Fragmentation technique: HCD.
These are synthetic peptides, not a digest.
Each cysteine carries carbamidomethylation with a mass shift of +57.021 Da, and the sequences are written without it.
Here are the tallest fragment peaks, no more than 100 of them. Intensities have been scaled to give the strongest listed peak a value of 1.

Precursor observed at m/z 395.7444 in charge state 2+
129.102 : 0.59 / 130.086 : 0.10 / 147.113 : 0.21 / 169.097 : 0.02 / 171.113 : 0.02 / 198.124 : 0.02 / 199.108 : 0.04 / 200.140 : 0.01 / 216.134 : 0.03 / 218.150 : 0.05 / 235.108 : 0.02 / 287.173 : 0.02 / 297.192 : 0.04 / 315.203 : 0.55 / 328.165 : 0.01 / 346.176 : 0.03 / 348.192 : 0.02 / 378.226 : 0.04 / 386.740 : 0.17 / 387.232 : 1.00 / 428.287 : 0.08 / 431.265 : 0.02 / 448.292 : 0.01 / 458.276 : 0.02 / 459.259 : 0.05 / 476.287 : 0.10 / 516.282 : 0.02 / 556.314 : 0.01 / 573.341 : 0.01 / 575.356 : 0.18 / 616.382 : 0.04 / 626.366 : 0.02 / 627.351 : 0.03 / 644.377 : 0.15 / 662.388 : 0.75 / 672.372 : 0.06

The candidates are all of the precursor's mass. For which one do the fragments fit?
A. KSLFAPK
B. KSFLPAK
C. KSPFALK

Final answer: B, KSFLPAK. The b and y ions that match come to 7 for A, 11 for B and 5 for C.

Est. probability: 99%
Peaks accounted for: 147.113 is y1 | 218.150 is y2 | 315.203 is y3 | 428.287 is y4 | 575.356 is y5 | 662.388 is y6 | 216.134 is b2 | 476.287 is b4 | 573.341 is b5 | 287.173 is b5²⁺ | 644.377 is b6 | 129.102 is y1-H2O | 130.086 is y1-NH3 | 200.140 is y2-H2O | 297.192 is y3-H2O | 198.124 is b2-H2O | 199.108 is b2-NH3 | 346.176 is b3-NH3 | 458.276 is b4-H2O | 459.259 is b4-NH3 | 556.314 is b5-NH3 | 626.366 is b6-H2O | 627.351 is b6-NH3 | 448.292 is a4 | 616.382 is a6 | 386.740 is parent-H2O²⁺ | 387.232 is parent-NH3²⁺ | 169.097 is int PA | 235.108 is int SF | 348.192 is int SFL